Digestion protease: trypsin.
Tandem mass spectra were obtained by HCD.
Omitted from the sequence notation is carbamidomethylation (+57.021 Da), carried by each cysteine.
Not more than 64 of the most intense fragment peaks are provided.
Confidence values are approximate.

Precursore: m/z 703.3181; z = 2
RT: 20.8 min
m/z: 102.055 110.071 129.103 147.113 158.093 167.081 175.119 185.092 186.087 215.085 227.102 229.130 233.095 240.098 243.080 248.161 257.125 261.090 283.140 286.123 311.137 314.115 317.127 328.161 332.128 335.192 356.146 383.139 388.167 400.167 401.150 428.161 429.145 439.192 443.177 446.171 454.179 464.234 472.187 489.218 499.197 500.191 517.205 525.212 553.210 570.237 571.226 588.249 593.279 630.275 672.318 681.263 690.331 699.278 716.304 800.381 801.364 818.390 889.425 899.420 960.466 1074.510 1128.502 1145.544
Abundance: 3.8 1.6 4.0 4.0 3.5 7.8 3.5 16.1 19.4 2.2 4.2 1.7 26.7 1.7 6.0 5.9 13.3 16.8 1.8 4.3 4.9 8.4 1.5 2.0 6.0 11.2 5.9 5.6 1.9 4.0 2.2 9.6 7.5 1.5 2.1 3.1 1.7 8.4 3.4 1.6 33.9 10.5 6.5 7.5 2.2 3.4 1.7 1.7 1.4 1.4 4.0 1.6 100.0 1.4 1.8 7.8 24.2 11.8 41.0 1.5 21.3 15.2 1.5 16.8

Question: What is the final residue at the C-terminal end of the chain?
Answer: Lysine, written K.

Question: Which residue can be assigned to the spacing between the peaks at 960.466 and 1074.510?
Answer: Observed difference: 114.044. Matching residue: asparagine (N). Residue mass: 114.043.

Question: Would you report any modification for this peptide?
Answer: Negative.

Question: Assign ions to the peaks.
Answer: {"y1 +K": 147.11, "y2 +T": 248.16, "y3 +S": 335.19, "y4 +E": 464.23, "y5 +E": 593.28, "y6 +P": 690.33, "y7 +Q": 818.39, "y8 +A": 889.43, "y9 +A": 960.47, "y10 +N": 1074.51, "y11 +A": 1145.54, "b2 +EM": 261.09, "b3 +A": 332.13, "b4 +N": 446.17, "b5 +A": 517.21, "b6 +A": 588.25, "b7 +Q": 716.30, "y1-H2O": 129.10, "y6-H2O": 672.32, "y7-H2O": 800.38, "y7-NH3": 801.36, "y12-NH3++": 630.28, "b2-H2O": 243.08, "b3-H2O": 314.12, "b4-H2O": 428.16, "b4-NH3": 429.15, "b5-H2O": 499.20, "b6-H2O": 570.24, "b6-NH3": 571.23, "b7-NH3": 699.28, "a1": 102.06, "a2": 233.10, "internal AN-CO": 158.09, "internal AN": 186.09, "internal PE": 227.10, "internal ANA": 257.13, "internal MAN": 317.13, "internal ANAA": 328.16, "internal PEE": 356.15, "internal MANA": 388.17, "internal PEES": 443.18}

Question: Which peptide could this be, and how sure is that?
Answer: EMANAAQPEESTK (0.99)

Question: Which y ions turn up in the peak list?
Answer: y1, y2, y3, y4, y5, y6, y7, y8, y9, y10 and y11.

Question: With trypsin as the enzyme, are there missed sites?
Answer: Zero missed sites.

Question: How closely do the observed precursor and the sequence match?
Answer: Using the theoretical m/z of 703.3168, one obtains an error of +1.8 ppm.